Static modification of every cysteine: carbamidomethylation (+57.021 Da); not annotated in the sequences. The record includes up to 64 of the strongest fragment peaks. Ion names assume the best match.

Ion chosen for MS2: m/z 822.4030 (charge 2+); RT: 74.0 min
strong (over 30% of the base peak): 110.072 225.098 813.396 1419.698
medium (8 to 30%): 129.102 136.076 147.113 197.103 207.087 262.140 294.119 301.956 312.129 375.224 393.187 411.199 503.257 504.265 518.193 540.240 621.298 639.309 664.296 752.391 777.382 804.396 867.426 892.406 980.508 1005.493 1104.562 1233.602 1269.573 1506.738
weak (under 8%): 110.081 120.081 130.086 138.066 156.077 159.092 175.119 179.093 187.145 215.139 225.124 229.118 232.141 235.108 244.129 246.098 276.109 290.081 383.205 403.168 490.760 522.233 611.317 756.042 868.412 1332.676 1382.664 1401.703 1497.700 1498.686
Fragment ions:
ion	m/z
y1+ +K	147.11
y2+ +D	262.14
y3+ +I	375.22
y4+ +E	504.27
y5+ +C	664.30
y6+ +I	777.38
y7+ +D	892.41
y8+ +I	1005.49
y8++	503.26
y9+ +V	1104.56
y10+ +E	1233.60
y11+ +V	1332.68
y12+ +S	1419.70
y13+ +S	1506.74
b2+ +HS	225.10
b3+ +S	312.13
b4+ +V	411.20
b5+ +E	540.24
b6+ +V	639.31
b7+ +I	752.39
b8+ +D	867.43
b9+ +I	980.51
b9++	490.76
b11+ +CE	1269.57
b12+ +I	1382.66
b13+ +D	1497.70
y1-H2O+	129.10
y1-NH3+	130.09
y2-H2O+	244.13
y12-H2O+	1401.70
b2-H2O+	207.09
b3-H2O+	294.12
b4-H2O+	393.19
b5-H2O+	522.23
b6-H2O+	621.30
a2+	197.10
a4+	383.21
a6+	611.32
prec-H2O++	813.40
internal VE	229.12
internal CE	290.08
internal DICE	518.19
imm. H	110.07
Proposed sequence: HSSVEVIDICEIDK
Confidence: firm
PTMs: only the fixed ones
Error: +2.6 ppm
Intensity explained: 88%
Bond coverage: 13 of 13
Order not fixed by the main ion series: none

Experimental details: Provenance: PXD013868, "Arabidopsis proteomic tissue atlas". Sample species: Arabidopsis thaliana. Conditions of this sample: strain: Columbia-0; genotype: wild type. Protease for the digest: trypsin. Mass spectrometer Q Exactive HF, fragmentation HCD.